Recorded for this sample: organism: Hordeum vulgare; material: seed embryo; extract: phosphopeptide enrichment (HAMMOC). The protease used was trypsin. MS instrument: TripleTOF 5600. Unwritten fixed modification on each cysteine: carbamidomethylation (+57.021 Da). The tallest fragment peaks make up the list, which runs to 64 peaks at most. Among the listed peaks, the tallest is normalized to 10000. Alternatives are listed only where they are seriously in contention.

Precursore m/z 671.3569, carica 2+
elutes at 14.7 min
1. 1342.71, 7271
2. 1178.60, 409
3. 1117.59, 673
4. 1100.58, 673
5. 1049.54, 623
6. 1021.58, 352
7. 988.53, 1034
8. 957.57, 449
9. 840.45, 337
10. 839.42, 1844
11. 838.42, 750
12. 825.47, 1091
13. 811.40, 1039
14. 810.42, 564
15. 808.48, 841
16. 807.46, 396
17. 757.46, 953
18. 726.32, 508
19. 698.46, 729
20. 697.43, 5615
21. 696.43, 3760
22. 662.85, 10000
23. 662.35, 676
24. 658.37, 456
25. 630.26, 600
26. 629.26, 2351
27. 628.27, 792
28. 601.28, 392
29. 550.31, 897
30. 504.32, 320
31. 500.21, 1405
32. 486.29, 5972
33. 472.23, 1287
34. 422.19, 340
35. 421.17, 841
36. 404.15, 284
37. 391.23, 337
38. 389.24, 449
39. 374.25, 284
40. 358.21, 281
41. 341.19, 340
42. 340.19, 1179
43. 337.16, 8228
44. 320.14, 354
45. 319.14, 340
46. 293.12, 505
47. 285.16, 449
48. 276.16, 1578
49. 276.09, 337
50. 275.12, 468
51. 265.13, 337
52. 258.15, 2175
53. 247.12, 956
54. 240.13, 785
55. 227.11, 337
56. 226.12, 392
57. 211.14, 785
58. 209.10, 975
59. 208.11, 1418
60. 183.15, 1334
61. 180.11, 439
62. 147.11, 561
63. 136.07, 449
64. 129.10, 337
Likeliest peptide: QPQYEPLPIEK, probability 0.99
Modified residues: none; Chemical formula: C62H96N14O19; Theoretical neutral mass: 1340.6976 Da; Precursor mass error: +1.2 ppm; Explained intensity: 57%; Bond coverage: 8 of 10; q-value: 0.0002; Precursor neutral mass: 1340.699 Da
Assignments: y1-H2O+ (129.10), Y immonium (136.07), y1+ (147.11), b2-H2O+ (208.11), int. PL (211.14), b2+ (226.12), y2-H2O+ (258.15), y2+ (276.16), b3-NH3+ (337.16), y3+ (389.24), int. QYE (421.17), y4+ (486.29), b4-NH3+ (500.21), b5-H2O+ (628.27), b5-NH3+ (629.26), precursor-H2O++ (662.35), precursor-NH3++ (662.85), y6+ (696.43), b6-NH3+ (726.32), y7-H2O+ (807.46), y7+ (825.47), b7-H2O+ (838.42), y8+ (988.53), b9-NH3+ (1049.54), b10-NH3+ (1178.60)